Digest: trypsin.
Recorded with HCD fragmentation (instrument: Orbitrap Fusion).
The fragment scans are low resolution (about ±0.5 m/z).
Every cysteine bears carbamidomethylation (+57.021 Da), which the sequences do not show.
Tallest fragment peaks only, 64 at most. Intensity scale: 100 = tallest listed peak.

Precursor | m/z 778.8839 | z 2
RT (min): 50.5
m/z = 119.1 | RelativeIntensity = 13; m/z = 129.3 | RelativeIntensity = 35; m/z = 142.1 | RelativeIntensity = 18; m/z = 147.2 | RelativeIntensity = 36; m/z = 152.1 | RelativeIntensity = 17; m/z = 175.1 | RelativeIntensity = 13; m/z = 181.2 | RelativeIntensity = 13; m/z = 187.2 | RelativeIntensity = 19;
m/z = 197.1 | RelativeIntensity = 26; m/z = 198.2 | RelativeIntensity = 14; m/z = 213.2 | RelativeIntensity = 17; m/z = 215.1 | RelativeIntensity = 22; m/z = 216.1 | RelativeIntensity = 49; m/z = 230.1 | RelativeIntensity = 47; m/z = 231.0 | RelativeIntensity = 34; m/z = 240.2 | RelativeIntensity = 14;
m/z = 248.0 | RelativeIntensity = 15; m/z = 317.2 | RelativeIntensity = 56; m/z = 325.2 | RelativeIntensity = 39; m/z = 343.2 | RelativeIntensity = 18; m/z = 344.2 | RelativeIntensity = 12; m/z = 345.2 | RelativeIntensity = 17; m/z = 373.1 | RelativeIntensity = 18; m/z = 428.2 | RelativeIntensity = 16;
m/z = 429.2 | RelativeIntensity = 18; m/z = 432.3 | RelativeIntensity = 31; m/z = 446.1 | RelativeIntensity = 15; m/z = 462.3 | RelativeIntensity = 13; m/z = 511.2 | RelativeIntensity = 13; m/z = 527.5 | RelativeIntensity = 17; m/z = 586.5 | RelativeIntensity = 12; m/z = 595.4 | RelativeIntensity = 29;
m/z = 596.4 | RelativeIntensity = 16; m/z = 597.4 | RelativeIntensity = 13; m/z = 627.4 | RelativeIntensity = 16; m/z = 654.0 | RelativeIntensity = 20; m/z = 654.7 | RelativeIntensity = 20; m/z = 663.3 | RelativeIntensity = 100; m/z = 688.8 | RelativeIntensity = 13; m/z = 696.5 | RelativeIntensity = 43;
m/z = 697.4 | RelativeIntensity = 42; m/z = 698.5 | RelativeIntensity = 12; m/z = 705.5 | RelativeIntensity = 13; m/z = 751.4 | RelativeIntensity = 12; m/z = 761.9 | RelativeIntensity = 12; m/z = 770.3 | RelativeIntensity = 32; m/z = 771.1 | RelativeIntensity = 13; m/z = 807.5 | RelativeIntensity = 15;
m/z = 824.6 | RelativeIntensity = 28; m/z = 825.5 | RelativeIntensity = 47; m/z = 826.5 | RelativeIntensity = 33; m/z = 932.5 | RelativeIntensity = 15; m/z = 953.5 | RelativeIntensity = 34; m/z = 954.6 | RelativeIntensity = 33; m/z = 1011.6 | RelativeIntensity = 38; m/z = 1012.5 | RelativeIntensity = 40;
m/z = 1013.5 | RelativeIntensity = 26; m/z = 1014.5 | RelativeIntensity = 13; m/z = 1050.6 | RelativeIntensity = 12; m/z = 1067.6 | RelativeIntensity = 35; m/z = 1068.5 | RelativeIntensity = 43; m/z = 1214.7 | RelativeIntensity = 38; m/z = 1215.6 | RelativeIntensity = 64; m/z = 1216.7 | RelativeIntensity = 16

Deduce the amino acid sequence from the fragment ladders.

Precursor (2+) at m/z 778.8839: neutral mass 1555.753 Da.

y ladder (C-terminus first), start = water + proton (19.018):
y1 147.2: +128.2 = K/Q
y3 317.2: +170.0 = maybe A + V, or G + L/I; order not shown
y4 432.3: +115.1 = D
y5 595.4: +163.1 = Y
y6 696.5: +101.1 = T
y7 824.6: +128.1 = K/Q
y8 953.5: +128.9 = E
y9 1067.6: +114.1 = N
y10 1214.7: +147.1 = F
What is left from the last y ion to MH+: 342.1 = maybe R + W; order not shown

b series, reading in from the N-terminus, initial value a proton (1.007):
b2 215.1: +214.1 = maybe D + V, or L/I + T; order not shown
b3 343.2: +128.1 = K/Q

Combined: [214.1](K/Q)FNE(K/Q)TYD[170.0](K/Q). These steps give only the mass of each gap.

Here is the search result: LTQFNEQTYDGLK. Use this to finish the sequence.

Gap 214.1 -> LT (214.132)
Gap 170.0 -> GL (170.106)
Its calculated mass is 1555.752 Da, and the precursor gives 1555.753.

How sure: almost certain
Peaks accounted for: 147.2 -> y1 | 317.2 -> y3 | 432.3 -> y4 | 595.4 -> y5 | 696.5 -> y6 | 824.6 -> y7 | 953.5 -> y8 | 1067.6 -> y9 | 1214.7 -> y10 | 215.1 -> b2 | 343.2 -> b3 | 129.3 -> y1-H2O | 807.5 -> y7-NH3 | 1050.6 -> y9-NH3 | 197.1 -> b2-H2O | 325.2 -> b3-H2O | 586.5 -> b5-H2O | 187.2 -> a2 | 462.3 -> a4 | 770.3 -> precursor-H2O²⁺